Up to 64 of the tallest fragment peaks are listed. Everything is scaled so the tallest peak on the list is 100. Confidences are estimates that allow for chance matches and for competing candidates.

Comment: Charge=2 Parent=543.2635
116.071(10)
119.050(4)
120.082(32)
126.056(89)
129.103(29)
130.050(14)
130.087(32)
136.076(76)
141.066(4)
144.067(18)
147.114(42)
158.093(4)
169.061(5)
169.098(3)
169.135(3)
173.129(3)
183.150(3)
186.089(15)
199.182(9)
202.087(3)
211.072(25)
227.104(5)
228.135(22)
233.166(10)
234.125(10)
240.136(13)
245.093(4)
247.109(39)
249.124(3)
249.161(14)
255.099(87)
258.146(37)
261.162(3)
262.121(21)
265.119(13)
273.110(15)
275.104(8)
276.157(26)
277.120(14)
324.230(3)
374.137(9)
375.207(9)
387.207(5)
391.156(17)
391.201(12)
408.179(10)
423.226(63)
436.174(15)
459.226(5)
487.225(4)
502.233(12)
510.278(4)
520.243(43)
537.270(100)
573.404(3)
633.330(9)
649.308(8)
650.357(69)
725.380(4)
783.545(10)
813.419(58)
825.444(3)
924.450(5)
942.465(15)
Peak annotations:
| m/z | ion |
|---|---|
| 147.114 | y1 +K |
| 276.157 | y2 +E |
| 423.226 | y3 +F |
| 537.270 | y4 +N |
| 650.357 | y5 +L |
| 813.419 | y6 +Y |
| 942.465 | y7 +E |
| 144.067 | b1 +(ac)-T |
| 273.110 | b2 +E |
| 436.174 | b3 +Y |
| 129.103 | y1-H2O |
| 130.087 | y1-NH3 |
| 258.146 | y2-H2O |
| 520.243 | y4-NH3 |
| 633.330 | y5-NH3 |
| 924.450 | y7-H2O |
| 255.099 | b2-H2O |
| 116.071 | a1 |
| 408.179 | a3 |
| 228.135 | internal LN |
| 234.125 | internal NF-CO |
| 249.124 | internal FE-CO |
| 262.121 | internal NF |
| 277.120 | internal FE |
| 375.207 | internal LNF |
| 391.201 | internal YLN |
| 120.082 | immonium F |
| 136.076 | immonium Y |
First choice: (ac)-TEYLNFEK
Match confidence: very high, 99%
Mods: acetylation on the N-terminus; Chemical formula: C50H72N10O17; Calculated monoisotopic mass: 1084.5077 Da; Precursor mass error: +4.4 ppm; Cleavages seen: 7 of 7; Neutral mass: 1084.512 Da

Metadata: Species sampled: Homo sapiens. Method used for fragmentation: HCD.